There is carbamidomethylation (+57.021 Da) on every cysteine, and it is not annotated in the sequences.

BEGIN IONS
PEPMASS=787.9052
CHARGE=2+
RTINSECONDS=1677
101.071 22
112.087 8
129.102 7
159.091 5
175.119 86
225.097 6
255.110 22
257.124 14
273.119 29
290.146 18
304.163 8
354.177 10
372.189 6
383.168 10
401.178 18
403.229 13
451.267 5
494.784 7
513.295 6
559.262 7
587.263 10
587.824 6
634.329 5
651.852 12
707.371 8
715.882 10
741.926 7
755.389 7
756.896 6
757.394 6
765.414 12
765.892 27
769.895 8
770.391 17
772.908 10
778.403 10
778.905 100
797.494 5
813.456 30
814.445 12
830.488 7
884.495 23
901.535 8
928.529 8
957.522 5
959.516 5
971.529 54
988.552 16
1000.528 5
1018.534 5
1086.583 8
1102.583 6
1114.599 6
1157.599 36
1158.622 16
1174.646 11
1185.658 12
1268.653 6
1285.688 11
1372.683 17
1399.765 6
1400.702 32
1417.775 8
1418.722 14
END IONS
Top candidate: GSQQWSAGTLRVER, probability 99%
Molecular formula: C66H107N23O22
Precursor error: -0.2 ppm
Share of listed intensity explained: 67%
Identified fragments:
m/z 101.071: Imm-Q
m/z 112.087: Imm-R-NH3
m/z 159.091: Imm-W
m/z 175.119: y1
m/z 255.110: b3-H2O
m/z 257.124: internal QQ
m/z 273.119: b3
m/z 304.163: y2
m/z 383.168: b4-H2O
m/z 401.178: b4
m/z 403.229: y3
m/z 451.267: y8^2+
m/z 494.784: y9^2+
m/z 559.262: a5
m/z 587.263: b5
m/z 587.824: y10^2+
m/z 651.852: y11^2+
m/z 707.371: y12-NH3^2+
m/z 715.882: y12^2+
m/z 778.905: parent-H2O^2+
m/z 813.456: y7-NH3
m/z 830.488: y7
m/z 884.495: y8-NH3
m/z 901.535: y8
m/z 971.529: y9-NH3
m/z 988.552: y9
m/z 1157.599: y10-NH3
m/z 1174.646: y10
m/z 1285.688: y11-NH3
m/z 1400.702: b13

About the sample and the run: Method used for fragmentation: HCD. Material: synthetic peptides.